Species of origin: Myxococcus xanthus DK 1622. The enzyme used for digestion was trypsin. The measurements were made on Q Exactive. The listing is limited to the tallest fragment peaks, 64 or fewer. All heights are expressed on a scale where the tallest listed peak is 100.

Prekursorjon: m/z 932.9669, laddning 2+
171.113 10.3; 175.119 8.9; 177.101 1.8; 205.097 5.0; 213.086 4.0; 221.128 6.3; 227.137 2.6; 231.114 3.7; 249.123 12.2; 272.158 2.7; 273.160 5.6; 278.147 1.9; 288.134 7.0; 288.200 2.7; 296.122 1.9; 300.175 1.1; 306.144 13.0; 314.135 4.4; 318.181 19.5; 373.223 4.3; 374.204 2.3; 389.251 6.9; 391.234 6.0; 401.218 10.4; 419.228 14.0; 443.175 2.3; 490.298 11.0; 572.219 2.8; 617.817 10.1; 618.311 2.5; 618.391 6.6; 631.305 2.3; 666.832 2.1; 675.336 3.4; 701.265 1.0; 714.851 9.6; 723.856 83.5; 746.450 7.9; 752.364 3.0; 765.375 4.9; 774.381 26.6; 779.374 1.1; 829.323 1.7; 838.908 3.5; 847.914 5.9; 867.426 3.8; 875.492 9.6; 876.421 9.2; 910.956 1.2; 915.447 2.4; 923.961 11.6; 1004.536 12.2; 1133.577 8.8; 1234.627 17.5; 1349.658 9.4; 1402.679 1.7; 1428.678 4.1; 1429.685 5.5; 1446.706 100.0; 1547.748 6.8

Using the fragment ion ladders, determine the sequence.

Precursor m/z 932.9669 at 2+ works out to 1863.919 Da neutral mass.

y ladder, read from the C-terminal end, beginning with water plus a proton (19.018):
y1 175.119: +156.101 = R
y2 288.200: +113.081 = L/I
y3 389.251: +101.051 = T
y4 490.298: +101.047 = T
y5 618.391: +128.093 = K
y6 746.450: +128.059 = Q
y7 875.492: +129.042 = E
y8 1004.536: +129.044 = E
y9 1133.577: +129.041 = E
y10 1234.627: +101.050 = T
y11 1349.658: +115.031 = D
y12 1446.706: +97.048 = P
y13 1547.748: +101.042 = T
The gap from the last y ion to the whole peptide (MH+) is 317.18, which corresponds to an unresolved gap

b ladder as read from the N-terminus, with a proton (1.007) as the base:
b2 171.113: +170.106 = a gap that fits A + V, or G + L/I (order open)
b3 318.181: +147.068 = F
b4 419.228: +101.047 = T
b6 631.305: +212.077 = a gap that fits D + P (order open)

The steps fix <170.106>FTPDTEEEQKTTLR, where a mass stands for residues that they leave open. Leu and Ile weigh the same, so both are written L.

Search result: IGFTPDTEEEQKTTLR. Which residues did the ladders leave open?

170.106 Da is IG, whose residues add up to 170.106.
Calculated mass 1863.921 Da; observed 1863.919 Da.

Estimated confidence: 99%
Assigned peaks:
- 175.12: y1
- 288.20: y2
- 389.25: y3
- 490.30: y4
- 618.39: y5
- 746.45: y6
- 875.49: y7
- 1004.54: y8
- 1133.58: y9
- 1234.63: y10
- 617.82: y10++
- 1349.66: y11
- 675.34: y11++
- 1446.71: y12
- 723.86: y12++
- 1547.75: y13
- 774.38: y13++
- 847.91: y14++
- 876.42: y15++
- 171.11: b2
- 318.18: b3
- 419.23: b4
- 631.31: b6
- 1429.69: y12-NH3
- 714.85: y12-H2O++
- 765.38: y13-H2O++
- 838.91: y14-H2O++
- 867.43: y15-H2O++
- 401.22: b4-H2O
- 391.23: a4
- 923.96: p-H2O++
- 177.10: internal-GF-CO
- 205.10: internal-GF
- 213.09: internal-PD
- 221.13: internal-FT-CO
- 231.11: internal-FT-H2O
- 249.12: internal-FT
- 288.13: internal-GFT-H2O
- 296.12: internal-TPD-H2O
- 306.14: internal-GFT
- 314.14: internal-TPD
- 443.18: internal-PDTE
- 572.22: internal-PDTEE
- 701.27: internal-PDTEEE